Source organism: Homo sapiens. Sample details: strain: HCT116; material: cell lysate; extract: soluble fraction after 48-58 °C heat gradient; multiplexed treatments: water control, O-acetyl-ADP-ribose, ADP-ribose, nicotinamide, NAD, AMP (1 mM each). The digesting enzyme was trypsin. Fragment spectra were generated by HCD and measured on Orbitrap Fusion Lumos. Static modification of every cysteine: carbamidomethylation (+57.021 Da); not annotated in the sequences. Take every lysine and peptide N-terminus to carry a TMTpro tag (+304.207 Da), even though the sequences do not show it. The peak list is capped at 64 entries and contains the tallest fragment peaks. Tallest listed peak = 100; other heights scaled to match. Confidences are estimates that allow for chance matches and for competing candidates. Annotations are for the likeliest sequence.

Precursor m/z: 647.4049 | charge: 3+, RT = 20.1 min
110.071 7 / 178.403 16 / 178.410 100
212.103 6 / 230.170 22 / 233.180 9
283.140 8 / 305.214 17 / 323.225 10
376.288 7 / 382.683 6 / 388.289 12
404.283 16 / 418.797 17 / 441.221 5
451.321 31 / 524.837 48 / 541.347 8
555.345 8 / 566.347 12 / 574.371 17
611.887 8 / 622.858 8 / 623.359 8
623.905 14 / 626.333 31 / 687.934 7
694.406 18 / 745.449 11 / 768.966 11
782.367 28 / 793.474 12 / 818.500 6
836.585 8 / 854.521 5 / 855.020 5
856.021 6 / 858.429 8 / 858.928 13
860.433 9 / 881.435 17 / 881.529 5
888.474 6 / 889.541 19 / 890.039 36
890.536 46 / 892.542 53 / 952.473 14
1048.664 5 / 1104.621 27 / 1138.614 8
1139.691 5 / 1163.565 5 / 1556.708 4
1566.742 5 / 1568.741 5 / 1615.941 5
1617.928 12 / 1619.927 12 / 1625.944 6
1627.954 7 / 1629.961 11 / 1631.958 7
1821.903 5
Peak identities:
451.32  y1 +K
566.35  y2 +D
694.41  y3 +Q
793.47  y4 +V
892.54  y5 +V
1104.62  y7 +PD
768.97  y8++ +K
404.28  b1 +V
836.59  b2 +K
418.80  b2++
1048.66  b4 +PD
524.84  b4++
574.37  b5++ +V
623.91  b6++ +V
687.93  b7++ +Q
745.45  b8++ +D
376.29  a1
305.21  intact tag
Candidate sequences: {"VKPDVVQDK": "99%"}
PTMs: only the fixed ones
Chemical formula: C69[13C]21H153N15[15N]6O24
Explained intensity: 36%
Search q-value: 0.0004
Protein match: RRP15-like protein (RRP15, Q9Y3B9)
Species: Homo sapiens
Order not shown by the fragments: P3-D4